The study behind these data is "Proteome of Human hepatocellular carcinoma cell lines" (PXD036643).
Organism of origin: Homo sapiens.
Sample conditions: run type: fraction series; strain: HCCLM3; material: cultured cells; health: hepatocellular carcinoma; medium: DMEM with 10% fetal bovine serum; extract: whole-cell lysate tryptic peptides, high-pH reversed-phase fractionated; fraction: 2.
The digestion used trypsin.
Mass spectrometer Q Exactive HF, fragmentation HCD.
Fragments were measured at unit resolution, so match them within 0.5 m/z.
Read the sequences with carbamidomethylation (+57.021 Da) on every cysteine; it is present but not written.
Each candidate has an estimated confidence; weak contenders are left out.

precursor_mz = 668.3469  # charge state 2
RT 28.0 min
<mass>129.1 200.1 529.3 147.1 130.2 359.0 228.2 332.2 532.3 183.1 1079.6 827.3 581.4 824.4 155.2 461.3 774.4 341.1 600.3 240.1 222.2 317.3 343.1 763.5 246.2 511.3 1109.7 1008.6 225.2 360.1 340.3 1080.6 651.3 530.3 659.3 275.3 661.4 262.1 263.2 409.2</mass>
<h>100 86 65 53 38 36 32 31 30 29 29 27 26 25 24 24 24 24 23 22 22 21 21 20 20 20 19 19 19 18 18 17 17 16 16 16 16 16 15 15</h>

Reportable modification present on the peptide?
None.

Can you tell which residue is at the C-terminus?
Lysine (K).

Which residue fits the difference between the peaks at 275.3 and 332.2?
For a gap of 56.9, the match is glycine (G), with residue mass 57.0.

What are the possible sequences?
KQASFLEAEGGAK
How sure: 99%

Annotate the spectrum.
129.1 is y1-H2O | 147.1 is y1 | 200.1 is y2-H2O | 240.1 is b2-NH3 | 275.3 is y3 | 332.2 is y4 | 461.3 is y5 | 532.3 is y6 | 659.3 is precursor-H2O++ | 661.4 is y7 | 774.4 is y8 | 1008.6 is y10 | 1079.6 is y11 | 1080.6 is y11 iso1

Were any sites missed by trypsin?
Number missed: 1, directly after K1.